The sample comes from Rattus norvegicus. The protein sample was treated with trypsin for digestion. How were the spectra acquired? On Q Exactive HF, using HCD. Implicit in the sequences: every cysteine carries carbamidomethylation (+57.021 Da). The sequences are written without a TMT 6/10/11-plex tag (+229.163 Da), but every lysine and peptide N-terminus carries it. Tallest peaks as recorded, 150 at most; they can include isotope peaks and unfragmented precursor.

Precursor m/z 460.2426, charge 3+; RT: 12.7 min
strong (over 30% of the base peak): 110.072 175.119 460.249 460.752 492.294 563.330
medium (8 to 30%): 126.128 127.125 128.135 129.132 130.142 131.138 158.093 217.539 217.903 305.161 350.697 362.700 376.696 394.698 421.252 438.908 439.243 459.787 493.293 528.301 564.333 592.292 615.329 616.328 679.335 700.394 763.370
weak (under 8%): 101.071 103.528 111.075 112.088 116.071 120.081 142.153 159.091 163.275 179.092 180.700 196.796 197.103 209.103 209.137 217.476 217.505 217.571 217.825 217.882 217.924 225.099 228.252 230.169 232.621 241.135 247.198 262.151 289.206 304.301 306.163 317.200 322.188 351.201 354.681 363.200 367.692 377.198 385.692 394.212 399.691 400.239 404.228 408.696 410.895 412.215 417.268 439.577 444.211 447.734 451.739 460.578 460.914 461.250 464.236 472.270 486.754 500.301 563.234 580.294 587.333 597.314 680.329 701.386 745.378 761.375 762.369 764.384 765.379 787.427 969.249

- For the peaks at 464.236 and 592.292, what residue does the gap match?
  Observed 128.056, residue mass 128.059, matched to glutamine (Q).

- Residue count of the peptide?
  Length: 10 residues.

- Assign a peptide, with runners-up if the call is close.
  SM[Oxidation]QSHAAVFR (99%)

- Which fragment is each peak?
  101.071 -> immonium Q | 110.072 -> immonium H | 111.075 -> immonium H+i | 112.088 -> immonium R-NH3 | 120.081 -> immonium F | 126.128 -> reporter | 127.125 -> reporter | 128.135 -> reporter | 129.132 -> reporter | 130.142 -> reporter | 131.138 -> reporter | 158.093 -> y1-NH3 | 175.119 -> y1 | 197.103 -> internal SH-CO | 209.103 -> internal HA | 225.099 -> internal SH | 230.169 -> intact tag | 289.206 -> a1 | 305.161 -> y2-NH3 | 306.163 -> y2-NH3+i | 317.200 -> b1 | 322.188 -> y2 | 350.697 -> y6^2 | 351.201 -> y6^2+i | 394.212 -> y7^2 | 399.691 -> b5-H2O^2 | 400.239 -> b2-CH4SO | 404.228 -> y3-NH3 | 408.696 -> b5^2 | 421.252 -> y3 | 438.908 -> parent-CH4SO^3 | 439.243 -> parent-CH4SO^3+i | 439.577 -> parent-CH4SO^3+2i | 444.211 -> b6^2 | 464.236 -> b2 | 492.294 -> y4 | 493.293 -> y4+i | 563.330 -> y5 | 564.333 -> y5+i | 592.292 -> b3 | 615.329 -> b4-CH4SO | 616.328 -> b4-CH4SO+i | 679.335 -> b4 | 700.394 -> y6 | 787.427 -> y7

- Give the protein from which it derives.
  Succinate dehydrogenase [ubiquinone] flavoprotein subunit, mitochondrial (Sdha, Q920L2), residues 510 to 519.

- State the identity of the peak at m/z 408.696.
  The peak at m/z 408.696 is assigned to b5^2, which represents the first 5 residues (SMQSH), charge 2+.

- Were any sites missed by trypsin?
  No, none.